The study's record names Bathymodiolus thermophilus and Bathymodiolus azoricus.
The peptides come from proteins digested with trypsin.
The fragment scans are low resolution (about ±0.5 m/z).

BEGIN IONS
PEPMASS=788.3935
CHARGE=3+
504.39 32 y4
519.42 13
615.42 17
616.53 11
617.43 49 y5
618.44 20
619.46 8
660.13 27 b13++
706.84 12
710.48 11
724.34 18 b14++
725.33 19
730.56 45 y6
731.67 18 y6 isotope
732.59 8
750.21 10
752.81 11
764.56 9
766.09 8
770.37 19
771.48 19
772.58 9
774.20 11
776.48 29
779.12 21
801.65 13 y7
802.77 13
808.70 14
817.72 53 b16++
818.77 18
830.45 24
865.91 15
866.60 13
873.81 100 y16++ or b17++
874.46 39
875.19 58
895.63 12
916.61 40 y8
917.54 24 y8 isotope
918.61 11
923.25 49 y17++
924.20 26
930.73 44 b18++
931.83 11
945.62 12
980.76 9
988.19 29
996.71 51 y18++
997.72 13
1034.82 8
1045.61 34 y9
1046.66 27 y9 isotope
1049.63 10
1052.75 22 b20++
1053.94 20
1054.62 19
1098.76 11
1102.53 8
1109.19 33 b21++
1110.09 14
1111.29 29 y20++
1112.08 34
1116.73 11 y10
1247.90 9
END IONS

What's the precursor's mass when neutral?
2362.159 Da, i.e. (m/z − 1.00728) × 3.

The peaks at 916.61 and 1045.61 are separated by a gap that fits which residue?
The residue mass of glutamate (E) is 129.04, which matches the gap of 129.00.

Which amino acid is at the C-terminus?
Lysine, i.e. K.

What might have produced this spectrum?
AANDFVSEVDKAAEDAIIDELK, 0.99

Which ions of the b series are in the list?
b13, b14, b16, b18, b20 and b21.

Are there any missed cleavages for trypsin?
1 altogether: after K11.

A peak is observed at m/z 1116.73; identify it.
m/z 1116.73 represents y10, namely the last 10 residues (AEDAIIDELK), charge 1+.

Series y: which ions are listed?
y4, y5, y6, y7, y8, y9, y10, y17, y18 and y20.